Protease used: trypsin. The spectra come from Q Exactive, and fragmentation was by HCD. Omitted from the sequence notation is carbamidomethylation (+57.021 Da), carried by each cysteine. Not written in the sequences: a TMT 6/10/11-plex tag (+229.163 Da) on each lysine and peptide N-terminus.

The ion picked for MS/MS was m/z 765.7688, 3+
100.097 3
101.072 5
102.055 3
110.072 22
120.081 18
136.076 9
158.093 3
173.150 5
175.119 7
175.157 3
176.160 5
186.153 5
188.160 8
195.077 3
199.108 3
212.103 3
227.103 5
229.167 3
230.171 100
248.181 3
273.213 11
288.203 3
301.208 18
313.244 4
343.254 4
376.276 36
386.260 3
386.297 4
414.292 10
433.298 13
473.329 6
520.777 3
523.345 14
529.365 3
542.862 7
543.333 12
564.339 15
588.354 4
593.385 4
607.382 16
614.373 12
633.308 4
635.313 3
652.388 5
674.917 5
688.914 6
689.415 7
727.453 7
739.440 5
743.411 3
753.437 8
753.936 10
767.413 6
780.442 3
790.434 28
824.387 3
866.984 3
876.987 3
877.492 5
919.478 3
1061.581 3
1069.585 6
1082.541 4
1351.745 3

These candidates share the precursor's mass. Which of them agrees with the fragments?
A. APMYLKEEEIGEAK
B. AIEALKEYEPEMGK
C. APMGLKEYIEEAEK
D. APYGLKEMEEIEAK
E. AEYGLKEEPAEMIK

Option B: AIEALKEYEPEMGK.

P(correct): 99%
Assignments: 102.06 -> imm. E | 136.08 -> imm. Y | 199.11 -> int. EP-CO | 227.10 -> int. EP | 230.17 -> tag ion | 273.21 -> a1 | 301.21 -> b1 | 376.28 -> y1 | 386.30 -> a2 | 414.29 -> b2 | 433.30 -> y2 | 542.86 -> b6++ | 543.33 -> b3 | 564.34 -> y3 | 607.38 -> b7++ | 614.37 -> b4 | 688.91 -> b8++ | 689.42 -> b8++ M+1 | 727.45 -> b5 | 753.44 -> b9++ | 753.94 -> b9++ M+1 | 790.43 -> y5 | 876.99 -> y11++ | 877.49 -> y11++ M+1 | 919.48 -> y6 | 1082.54 -> y7